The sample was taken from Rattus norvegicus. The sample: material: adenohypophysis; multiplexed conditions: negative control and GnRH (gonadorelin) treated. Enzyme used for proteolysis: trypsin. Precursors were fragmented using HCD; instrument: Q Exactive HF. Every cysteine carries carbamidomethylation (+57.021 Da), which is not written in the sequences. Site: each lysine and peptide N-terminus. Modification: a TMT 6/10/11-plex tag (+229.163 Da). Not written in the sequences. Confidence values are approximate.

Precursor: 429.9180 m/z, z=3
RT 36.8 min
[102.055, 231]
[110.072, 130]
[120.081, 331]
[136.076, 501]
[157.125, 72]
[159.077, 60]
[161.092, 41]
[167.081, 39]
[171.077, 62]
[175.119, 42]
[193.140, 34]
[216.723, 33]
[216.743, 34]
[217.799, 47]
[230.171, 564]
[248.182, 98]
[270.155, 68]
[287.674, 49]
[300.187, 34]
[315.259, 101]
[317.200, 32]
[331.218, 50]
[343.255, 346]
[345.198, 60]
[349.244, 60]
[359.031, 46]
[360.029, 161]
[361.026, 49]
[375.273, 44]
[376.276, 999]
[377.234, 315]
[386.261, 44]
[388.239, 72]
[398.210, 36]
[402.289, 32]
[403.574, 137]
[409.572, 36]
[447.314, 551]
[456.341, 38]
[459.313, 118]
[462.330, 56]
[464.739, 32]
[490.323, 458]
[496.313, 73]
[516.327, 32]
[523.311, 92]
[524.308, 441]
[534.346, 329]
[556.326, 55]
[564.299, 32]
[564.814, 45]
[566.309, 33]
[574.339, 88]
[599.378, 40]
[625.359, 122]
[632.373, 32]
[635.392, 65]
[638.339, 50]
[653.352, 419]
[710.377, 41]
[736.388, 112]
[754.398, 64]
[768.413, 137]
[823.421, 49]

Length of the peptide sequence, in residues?
The peptide has 7 residues.

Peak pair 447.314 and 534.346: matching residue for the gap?
Observed difference: 87.032. Matching residue: serine (S). Residue mass: 87.032.

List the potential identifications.
  FFETSAK [99%]

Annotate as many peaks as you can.
  102.055 imm. E
  120.081 imm. F
  159.077 internal SA
  230.171 tag ion
  349.244 a1
  376.276 y1
  447.314 y2
  496.313 a2
  524.308 b2
  534.346 y3
  625.359 a3
  635.392 y4
  653.352 b3
  736.388 b4-H2O
  754.398 b4
  823.421 b5-H2O